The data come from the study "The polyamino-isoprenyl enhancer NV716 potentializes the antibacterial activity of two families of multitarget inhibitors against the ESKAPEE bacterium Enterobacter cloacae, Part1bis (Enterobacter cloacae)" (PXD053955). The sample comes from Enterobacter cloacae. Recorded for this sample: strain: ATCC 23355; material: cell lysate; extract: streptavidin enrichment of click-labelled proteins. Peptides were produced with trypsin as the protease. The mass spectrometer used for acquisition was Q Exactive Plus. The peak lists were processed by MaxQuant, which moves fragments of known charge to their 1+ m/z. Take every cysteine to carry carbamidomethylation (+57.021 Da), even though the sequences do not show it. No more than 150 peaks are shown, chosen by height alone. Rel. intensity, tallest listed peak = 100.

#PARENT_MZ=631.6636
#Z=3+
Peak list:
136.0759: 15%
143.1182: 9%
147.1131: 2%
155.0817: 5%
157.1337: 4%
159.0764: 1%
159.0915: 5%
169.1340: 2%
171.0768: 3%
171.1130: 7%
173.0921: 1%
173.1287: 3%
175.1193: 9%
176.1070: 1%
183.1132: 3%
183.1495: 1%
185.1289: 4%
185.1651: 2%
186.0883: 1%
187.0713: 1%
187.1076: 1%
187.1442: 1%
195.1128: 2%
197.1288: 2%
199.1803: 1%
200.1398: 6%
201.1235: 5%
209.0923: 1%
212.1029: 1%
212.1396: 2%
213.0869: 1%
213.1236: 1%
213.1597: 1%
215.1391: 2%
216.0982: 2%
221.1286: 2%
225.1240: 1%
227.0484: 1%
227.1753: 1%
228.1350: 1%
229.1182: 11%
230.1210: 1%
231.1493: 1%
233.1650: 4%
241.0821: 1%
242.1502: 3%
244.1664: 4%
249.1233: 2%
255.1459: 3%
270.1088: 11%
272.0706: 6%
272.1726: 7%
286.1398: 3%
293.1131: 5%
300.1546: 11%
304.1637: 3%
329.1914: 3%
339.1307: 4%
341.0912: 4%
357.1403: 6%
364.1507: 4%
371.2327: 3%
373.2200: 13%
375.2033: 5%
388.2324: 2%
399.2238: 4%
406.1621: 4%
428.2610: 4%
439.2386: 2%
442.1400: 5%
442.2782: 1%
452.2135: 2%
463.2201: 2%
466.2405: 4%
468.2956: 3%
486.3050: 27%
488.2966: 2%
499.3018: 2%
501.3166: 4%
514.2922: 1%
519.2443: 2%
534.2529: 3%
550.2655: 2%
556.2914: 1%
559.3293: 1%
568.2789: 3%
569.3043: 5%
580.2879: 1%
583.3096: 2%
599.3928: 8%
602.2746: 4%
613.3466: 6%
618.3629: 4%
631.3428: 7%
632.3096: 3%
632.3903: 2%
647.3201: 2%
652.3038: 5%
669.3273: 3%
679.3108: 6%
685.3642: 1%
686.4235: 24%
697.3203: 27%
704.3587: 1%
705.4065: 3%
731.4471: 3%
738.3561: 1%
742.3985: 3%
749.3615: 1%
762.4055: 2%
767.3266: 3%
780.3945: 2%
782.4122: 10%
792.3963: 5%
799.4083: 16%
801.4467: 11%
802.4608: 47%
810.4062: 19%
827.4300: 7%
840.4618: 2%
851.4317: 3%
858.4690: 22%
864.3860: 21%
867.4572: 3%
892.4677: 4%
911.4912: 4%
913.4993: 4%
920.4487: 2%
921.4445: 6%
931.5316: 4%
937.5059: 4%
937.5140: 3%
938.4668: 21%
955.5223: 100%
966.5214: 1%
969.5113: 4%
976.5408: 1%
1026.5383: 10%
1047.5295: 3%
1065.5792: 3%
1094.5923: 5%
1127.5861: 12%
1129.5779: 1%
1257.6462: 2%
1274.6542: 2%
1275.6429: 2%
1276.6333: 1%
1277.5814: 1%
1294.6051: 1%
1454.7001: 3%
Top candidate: KYFEELQPGDSLLTPR - secure, 99%
Calculated monoisotopic mass: 1891.9680 Da; Error: +0.5 ppm; Explained intensity: 51%; Bond coverage: 13 of 15; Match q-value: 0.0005; Precursor neutral mass: 1891.969 Da; Order not fixed by the main ion series: K1-F3
Fragment matches: y9 = 955.5223, b5 = 697.3203, y4 = 486.3050, y6 = 686.4235, y8 = 858.4690, b7 = 938.4668, b6 = 810.4062, imm Y = 136.0759, y3 = 373.2200, y7 = 801.4467, internal PGD = 270.1088, a6 = 782.4122, y1 = 175.1193, y5 = 599.3928, y2 = 272.1726, b5-H2O = 679.3108, b7-NH3 = 921.4445, internal PGDS = 357.1403, b6-H2O = 792.3963, internal SL = 201.1235, internal PG = 155.0817, internal FEE = 406.1621, internal SL-CO = 173.1287, y9-H2O = 937.5140, y10-H2O = 1065.5792, internal LQ = 242.1502, y2-NH3 = 255.1459, y4-H2O = 468.2956, internal SL-H2O = 183.1132, b15-NH3^2+ = 851.4317, a5 = 669.3273, b4 = 568.2789, b4-H2O = 550.2655, b3 = 439.2386, y8-H2O = 840.4618, b7-H2O = 920.4487, internal FEEL = 519.2443, internal LT-H2O = 197.1288, internal LT = 215.1391, internal PGDSLL = 583.3096, b11-NH3 = 1277.5814, b11 = 1294.6051, internal LL-CO = 199.1803, internal LT-CO = 187.1442, internal LL = 227.1753